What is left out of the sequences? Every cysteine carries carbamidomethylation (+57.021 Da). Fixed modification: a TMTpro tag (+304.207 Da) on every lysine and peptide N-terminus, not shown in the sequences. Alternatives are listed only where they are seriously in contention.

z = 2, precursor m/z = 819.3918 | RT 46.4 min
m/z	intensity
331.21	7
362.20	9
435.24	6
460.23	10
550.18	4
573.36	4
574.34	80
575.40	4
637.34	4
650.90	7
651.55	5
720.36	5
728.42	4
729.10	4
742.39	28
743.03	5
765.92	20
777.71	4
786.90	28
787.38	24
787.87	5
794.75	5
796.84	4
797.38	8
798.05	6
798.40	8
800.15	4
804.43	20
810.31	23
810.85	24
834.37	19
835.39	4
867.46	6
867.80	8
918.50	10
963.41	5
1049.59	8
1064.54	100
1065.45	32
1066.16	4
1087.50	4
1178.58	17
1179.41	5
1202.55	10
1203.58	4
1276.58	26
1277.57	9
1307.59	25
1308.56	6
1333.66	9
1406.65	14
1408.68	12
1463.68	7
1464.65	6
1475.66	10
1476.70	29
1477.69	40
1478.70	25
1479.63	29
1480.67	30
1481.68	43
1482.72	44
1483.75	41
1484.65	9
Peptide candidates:
#1 GPDTENMEEVGR | high, 99%
Modified residues: only the fixed ones | Elemental formula: C60[13C]7H109N17[15N]2O26S | Mass error: +0.2 ppm | Matched intensity: 47% | Bonds covered: 10 of 11 | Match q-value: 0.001 | Residues the ladder does not order: P2-D3
Peak labels: y9 at 1064.54, b3 at 574.34, y9 M+1 at 1065.45, y11 at 1276.58, b9 at 1307.59, b5-NH3 at 787.38, prec-H2O 2+ at 810.31, b5 at 804.43, y7 at 834.37, b8 at 1178.58, b10 at 1406.65, y4 at 460.23, b6 at 918.50, y11 M+1 at 1277.57, b1 at 362.20, b7 at 1049.59, b11 at 1463.68, y3 at 331.21, b9 M+1 at 1308.56, b11 M+1 at 1464.65, y6 at 720.36, y8 at 963.41, b8 M+1 at 1179.41, b3 M+1 at 575.40, y7 M+1 at 835.39

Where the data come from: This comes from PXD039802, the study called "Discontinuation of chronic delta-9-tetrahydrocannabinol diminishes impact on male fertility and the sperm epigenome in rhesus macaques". The sample under study is from Macaca mulatta. Experimental condition: run type: fraction series; material: seminal fluid; mixed conditions: pre-THC, moderate THC, heavy THC and post-discontinuation samples plus pooled reference. Protease used: trypsin. Instrument = Orbitrap Fusion. Expect fragment mass errors of up to 0.5 m/z.